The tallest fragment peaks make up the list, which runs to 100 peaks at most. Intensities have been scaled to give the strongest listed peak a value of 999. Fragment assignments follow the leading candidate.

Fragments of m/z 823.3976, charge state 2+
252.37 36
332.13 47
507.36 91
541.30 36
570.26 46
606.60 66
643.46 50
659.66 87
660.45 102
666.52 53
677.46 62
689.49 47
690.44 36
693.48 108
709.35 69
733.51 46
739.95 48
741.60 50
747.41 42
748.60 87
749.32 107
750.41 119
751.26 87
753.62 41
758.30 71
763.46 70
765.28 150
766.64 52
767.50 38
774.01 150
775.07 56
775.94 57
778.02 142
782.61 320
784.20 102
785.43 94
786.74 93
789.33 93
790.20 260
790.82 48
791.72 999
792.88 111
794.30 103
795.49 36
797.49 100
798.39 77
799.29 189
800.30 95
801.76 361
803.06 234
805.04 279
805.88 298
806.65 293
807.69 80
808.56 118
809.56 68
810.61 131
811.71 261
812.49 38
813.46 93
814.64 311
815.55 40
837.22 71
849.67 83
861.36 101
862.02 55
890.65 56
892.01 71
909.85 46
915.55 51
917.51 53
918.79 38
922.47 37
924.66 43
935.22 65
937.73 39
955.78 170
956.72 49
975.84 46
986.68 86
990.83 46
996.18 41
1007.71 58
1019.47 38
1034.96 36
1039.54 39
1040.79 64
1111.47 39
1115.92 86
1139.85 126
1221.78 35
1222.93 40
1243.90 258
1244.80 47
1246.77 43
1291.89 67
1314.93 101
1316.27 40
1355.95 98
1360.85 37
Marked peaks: y5 = 507.36 | y6 +V = 606.60 | y7 +A = 677.46 | y8 +A = 748.60 | y9 +T = 849.67 | y10 +H = 986.68 | y11 +E = 1115.92 | y13 +GA = 1243.90 | y14 +A = 1314.93 | y15++ +A = 693.48 | b7 = 660.45 | b8 +H = 797.49 | b11 +TAA = 1040.79 | b12 +V = 1139.85 | b14 +TD = 1355.95 | b13-H2O = 1222.93 | p-H2O++ = 814.64 | y13 iso1 = 1244.80
Call: M[Oxidation]LAAGAEHTAAVTDSGK
Match confidence: 99%
Formula: C67H112N20O26S
Bonds covered: 11 of 16
Protein match: RCC1-like domain-containing protein (SELMODRAFT_179009, D8SE46)
Residues: 166-182
Protein's organism: Selaginella moellendorffii
Order not shown by the fragments: M1-L2, G5-A6, T13-D14, S15-K17

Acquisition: Sample source (organism): Selaginella moellendorffii. Digestion: trypsin. Acquired on Orbitrap Fusion Lumos. Fragment m/z values are accurate only to about 0.5.